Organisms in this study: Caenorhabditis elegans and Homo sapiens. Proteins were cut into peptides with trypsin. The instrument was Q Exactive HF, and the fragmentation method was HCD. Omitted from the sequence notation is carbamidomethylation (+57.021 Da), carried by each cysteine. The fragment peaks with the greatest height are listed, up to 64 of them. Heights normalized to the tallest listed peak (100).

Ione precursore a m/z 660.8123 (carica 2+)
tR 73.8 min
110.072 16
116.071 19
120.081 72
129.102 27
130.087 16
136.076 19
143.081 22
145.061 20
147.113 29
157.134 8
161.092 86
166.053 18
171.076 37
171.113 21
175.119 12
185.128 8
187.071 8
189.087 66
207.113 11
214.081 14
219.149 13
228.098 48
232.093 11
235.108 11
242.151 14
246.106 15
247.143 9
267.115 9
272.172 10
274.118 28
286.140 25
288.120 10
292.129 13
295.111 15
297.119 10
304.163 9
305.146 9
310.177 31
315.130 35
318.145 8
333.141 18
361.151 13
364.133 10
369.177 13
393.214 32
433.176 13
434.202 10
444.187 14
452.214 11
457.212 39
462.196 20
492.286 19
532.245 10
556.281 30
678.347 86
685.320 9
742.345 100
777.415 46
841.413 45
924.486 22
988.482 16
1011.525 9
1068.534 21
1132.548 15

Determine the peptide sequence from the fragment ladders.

Given a precursor m/z of 660.8123 and a charge of 2+, the neutral mass equals 1319.610 Da.

y series, read from the C-terminus, beginning at water plus a proton (19.018):
y1 147.113: +128.095 = K
y2 310.177: +163.064 = Y
y3 457.212: +147.035 = M(+15.99)
y4 556.281: +99.069 = V
y5 685.320: +129.039 = E
y6 742.345: +57.025 = G
y7 841.413: +99.068 = V
y8 988.482: +147.069 = F
From the final y ion to the whole peptide (MH+): 332.14 = an unassigned stretch

The b ions, taken from the N-terminus, build up from a proton (1.007):
b2 189.087: +188.080 = a gap that could be G + M, or S + T
b3 246.106: +57.019 = G
b4 333.141: +87.035 = S

The steps fix [gap 188.080]GSFVGEVM[+15.9949]YK, where a mass stands for residues that they leave open.

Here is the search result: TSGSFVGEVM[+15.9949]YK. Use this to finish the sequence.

188.080 = TS (calculated 188.080)
Whole peptide: calculated 1319.607 Da, measured 1319.610.

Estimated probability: 99%
Annotation:
y1	147.113
y2	310.177
y3	457.212
y4	556.281
y5	685.320
y6	742.345
y7	841.413
y8	988.482
b2	189.087
b3	246.106
b4	333.141
y1-H2O	129.102
y1-NH3	130.087
y3-CH4SO	393.214
y4-CH4SO	492.286
y6-CH4SO	678.347
y7-CH4SO	777.415
y8-CH4SO	924.486
y10-CH4SO	1068.534
b2-H2O	171.076
b3-H2O	228.098
b4-H2O	315.130
b5-H2O	462.196
a2	161.092
a4	305.146
int SG	145.061
int GE	187.071
int SF-CO	207.113
int SGS-H2O	214.081
int FV-CO	219.149
int SGS	232.093
int SF	235.108
int FV	247.143
int GSF-H2O	274.118
int VGE	286.140
int GSF	292.129
int GEVM[+15.9949]	433.176
Imm-F	120.081
Imm-Y	136.076